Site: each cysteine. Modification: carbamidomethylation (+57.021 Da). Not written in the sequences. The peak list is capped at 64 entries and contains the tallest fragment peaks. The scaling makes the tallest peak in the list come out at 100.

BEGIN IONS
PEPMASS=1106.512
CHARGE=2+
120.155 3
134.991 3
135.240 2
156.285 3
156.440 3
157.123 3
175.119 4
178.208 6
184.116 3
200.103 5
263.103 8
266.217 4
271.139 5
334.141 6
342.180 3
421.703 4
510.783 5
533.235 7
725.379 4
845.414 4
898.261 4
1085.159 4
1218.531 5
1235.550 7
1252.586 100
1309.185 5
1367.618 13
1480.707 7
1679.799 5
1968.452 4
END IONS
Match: DFAQAAQLDPNNSDIYHHR, probability 0.90
Modified residues: none | Calculated monoisotopic mass: 2211.0093 Da | Matched intensity: 75% | Bonds covered: 8 of 18 | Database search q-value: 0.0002 | Observed mass: 2211.009 Da | Stretches of unproven order: D1-F2, Q4-A5, A6-Q7, P10-D14, I15-H18
Explained peaks:
1252.586 y10
1367.618 y11
263.103 b2
1480.707 y12
1235.550 y10-NH3
533.235 b5
334.141 b3
271.139 internal AQA
200.103 internal AQ
1679.799 y14
725.379 y5
845.414 b8
175.119 y1
342.180 internal AQAA

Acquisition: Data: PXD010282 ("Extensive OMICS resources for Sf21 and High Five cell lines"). Organisms in this study: Spodoptera frugiperda and Trichoplusia ni. Recorded for this sample: strain: High Five; material: cells; extract: tryptic peptides, high pH reversed-phase prefractionated; method: MaxQuant Andromeda peak list, HCD FTMS. Digestion: trypsin. The software merged each recognised isotope cluster into one peak at charge 1.